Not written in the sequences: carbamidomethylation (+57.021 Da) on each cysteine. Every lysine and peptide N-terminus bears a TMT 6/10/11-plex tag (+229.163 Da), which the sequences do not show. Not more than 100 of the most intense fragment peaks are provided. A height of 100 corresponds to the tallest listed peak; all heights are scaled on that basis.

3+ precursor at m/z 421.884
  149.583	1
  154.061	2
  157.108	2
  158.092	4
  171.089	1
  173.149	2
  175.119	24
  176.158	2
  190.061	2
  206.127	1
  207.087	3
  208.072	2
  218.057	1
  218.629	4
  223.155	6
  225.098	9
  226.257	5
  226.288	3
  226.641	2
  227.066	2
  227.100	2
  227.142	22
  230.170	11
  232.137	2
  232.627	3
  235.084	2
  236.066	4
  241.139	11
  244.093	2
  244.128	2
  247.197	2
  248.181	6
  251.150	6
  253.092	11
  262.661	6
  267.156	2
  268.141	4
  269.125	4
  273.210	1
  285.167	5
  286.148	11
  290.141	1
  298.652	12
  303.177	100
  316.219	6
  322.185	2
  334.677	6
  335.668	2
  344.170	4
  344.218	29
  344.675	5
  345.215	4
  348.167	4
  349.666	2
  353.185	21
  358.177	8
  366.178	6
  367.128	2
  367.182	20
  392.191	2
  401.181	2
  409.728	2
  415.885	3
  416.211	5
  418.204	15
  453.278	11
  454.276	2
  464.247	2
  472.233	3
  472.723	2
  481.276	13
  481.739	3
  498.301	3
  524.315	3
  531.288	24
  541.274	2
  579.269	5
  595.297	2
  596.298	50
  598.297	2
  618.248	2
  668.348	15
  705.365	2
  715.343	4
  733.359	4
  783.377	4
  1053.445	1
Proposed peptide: NHDHLDQR
Reliability: secure, 99%
Modifications: only the fixed ones
Monoisotopic mass: 1262.6319 Da
Share of listed intensity explained: 70%
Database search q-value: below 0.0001
Source protein: Plexin-A1 (PLXNA1, Q9UIW2)
Residues: 1659-1666
Protein's organism: Homo sapiens
Residues whose order the peaks leave open: N1-H2
Annotated peaks:
y1: 175.119
y2: 303.177
y3: 418.204
y4: 531.288
y5: 668.348
y5^2+: 334.677
y6: 783.377
y6^2+: 392.191
b2: 481.276
b2^2+: 241.139
b3: 596.298
b3^2+: 298.652
b4: 733.359
b4^2+: 367.182
y1-H2O: 157.108
y1-NH3: 158.092
y2-H2O: 285.167
y2-NH3: 286.148
y3-NH3: 401.181
b2-NH3: 464.247
b2-H2O^2+: 232.137
b2-NH3^2+: 232.627
b3-NH3: 579.269
b3-NH3^2+: 290.141
b4-H2O: 715.343
b4-H2O^2+: 358.177
b6-H2O^2+: 472.233
b6-NH3^2+: 472.723
a1: 316.219
a2: 453.278
a4: 705.365
precursor-H2O^3+: 415.885
precursor-NH3^3+: 416.211
internal HL-CO: 223.155
internal HD-CO: 225.098
internal DQ: 244.093
internal HL: 251.150
internal HD: 253.092
internal DHL: 366.178
cleaved tag: 230.170

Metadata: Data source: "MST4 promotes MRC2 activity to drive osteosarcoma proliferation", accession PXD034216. The sample comes from Homo sapiens. Conditions of this sample: strain: SaOS-2; material: osteosarcoma cells; tmt mix: MST4 overexpression and empty vector control, three replicates each. Proteolysis was carried out with trypsin. How were the spectra acquired? On Orbitrap Fusion, using HCD.